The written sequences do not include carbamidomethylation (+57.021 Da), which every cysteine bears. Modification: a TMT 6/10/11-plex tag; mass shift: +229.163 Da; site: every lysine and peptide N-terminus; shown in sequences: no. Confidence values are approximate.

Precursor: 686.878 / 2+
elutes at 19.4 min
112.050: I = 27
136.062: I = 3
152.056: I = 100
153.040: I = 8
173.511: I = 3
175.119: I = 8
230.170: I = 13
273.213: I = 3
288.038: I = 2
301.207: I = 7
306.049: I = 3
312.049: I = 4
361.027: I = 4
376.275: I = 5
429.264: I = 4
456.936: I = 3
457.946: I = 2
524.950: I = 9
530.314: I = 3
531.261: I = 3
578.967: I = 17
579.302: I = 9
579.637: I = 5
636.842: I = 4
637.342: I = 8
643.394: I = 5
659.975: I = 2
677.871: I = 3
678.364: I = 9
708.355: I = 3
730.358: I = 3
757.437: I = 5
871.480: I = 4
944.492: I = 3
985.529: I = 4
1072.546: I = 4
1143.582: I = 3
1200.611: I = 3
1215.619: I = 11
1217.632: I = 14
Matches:
  AQTLNNNVNR, probability 99%
Modifications: only the fixed ones; Calculated monoisotopic mass: 1371.7422 Da; Backbone bonds with an ion: 8 of 9; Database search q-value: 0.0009; Taxon: Homo sapiens; Measured neutral mass: 1371.741 Da
Labelled peaks:
y1 175.119
tag ion 230.170
a1 273.213
b1 301.207
b2 429.264
b3 530.314
b4 643.394
p-18^2+ 677.871
p-17^2+ 678.364
y6 730.358
b5 757.437
b6 871.480
y8 944.492
b7 985.529
y9 1072.546

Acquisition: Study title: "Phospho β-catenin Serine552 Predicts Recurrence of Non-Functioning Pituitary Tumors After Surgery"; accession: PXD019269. The sample under study is from Homo sapiens. Phosphoproteomic comparison of non-functioning pituitary neuroendocrine tumours grouped as non-invasive/non-recurrent, invasive and recurrent, aiming to find phosphorylation markers of recurrence after surgery. Tumour lysates were pooled per subgroup, TMT 4-plex labelled, combined, fractionated into 12 fractions and each fraction run in duplicate. The sample: material: pituitary tumour tissue; clinical group: non-functioning pituitary tumour; extract: TiO2 phosphopeptide enrichment; tmt channels: non-invasive/non-recurrent (126), invasive (127, 129), recurrent (130); fraction: bRPLC fraction 3. For digestion, trypsin was used. Fragmentation: HCD; instrument: LTQ Orbitrap.